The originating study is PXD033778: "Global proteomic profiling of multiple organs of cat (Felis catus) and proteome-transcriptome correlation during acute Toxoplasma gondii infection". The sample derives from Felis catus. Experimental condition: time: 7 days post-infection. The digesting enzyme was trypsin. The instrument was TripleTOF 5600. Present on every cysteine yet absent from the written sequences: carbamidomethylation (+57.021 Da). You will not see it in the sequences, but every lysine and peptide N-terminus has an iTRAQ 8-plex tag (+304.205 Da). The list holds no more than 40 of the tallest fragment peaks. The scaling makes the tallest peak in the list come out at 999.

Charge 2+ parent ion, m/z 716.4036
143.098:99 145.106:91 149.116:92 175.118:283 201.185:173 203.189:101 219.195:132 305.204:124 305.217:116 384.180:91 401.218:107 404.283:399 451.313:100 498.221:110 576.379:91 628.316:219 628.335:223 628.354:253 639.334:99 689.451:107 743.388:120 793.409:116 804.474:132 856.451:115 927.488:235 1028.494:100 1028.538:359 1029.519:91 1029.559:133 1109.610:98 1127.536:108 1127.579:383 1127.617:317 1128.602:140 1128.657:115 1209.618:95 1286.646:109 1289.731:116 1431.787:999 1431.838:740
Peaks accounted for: y1 at 175.118, y3 at 401.218, b1 at 404.283, y5 at 628.335, b4 at 689.451, b5 at 804.474, y7 at 856.451, y8 at 927.488, y9 at 1028.538, b8 at 1128.657
Match: VTALDLNPER, probability 0.99
Mods: only the fixed ones
Formula: C55[13C]7H106N17[15N]O20
Calculated mass: 1430.8036 Da
Mass error: -7.6 ppm
Share of listed intensity explained: 27%
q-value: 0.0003
Order not fixed by the main ion series: L6-N7